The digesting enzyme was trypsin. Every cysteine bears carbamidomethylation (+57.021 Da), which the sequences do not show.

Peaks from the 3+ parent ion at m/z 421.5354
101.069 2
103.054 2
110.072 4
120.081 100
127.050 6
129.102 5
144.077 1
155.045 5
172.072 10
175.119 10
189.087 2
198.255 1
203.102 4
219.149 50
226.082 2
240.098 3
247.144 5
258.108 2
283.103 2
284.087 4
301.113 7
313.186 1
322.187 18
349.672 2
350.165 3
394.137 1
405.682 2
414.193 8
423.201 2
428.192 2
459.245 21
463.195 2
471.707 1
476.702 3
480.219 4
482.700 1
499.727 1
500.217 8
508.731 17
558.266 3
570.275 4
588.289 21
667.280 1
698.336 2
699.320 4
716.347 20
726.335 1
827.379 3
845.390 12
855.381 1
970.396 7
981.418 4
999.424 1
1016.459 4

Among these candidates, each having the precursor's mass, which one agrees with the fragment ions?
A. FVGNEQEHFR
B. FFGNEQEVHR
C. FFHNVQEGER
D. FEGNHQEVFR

A - FVGNEQEHFR. Tally of matched b and y ions: 12 for A, 2 for B, 3 for C and 3 for D.

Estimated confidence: 99%
Ions assigned: imm(F) (120.081); a_2 (219.149); y_4 (588.289); y_3 (459.245); y_5 (716.347); y_2 (322.187); y_8^2+ (508.731); y_6 (845.390); GN internal (172.072); y_1 (175.119); y_6-H2O^2+ (414.193); y_8-NH3^2+ (500.217); GNE internal (301.113); b_2 (247.144); y_5-NH3 (699.320); y_7^2+ (480.219); y_4-H2O (570.275); y_8 (1016.459); imm(H) (110.072); EQ-H2O internal (240.098); y_5-NH3^2+ (350.165); y_9^2+ (558.266); y_6-H2O (827.379); GNE-H2O internal (283.103); y_6^2+ (423.201); EQ internal (258.108); y_5-H2O^2+ (349.672); y_5-H2O (698.336); y_8-NH3 (999.424); y_7-NH3^2+ (471.707); y_8-H2O^2+ (499.727); GN-CO internal (144.077)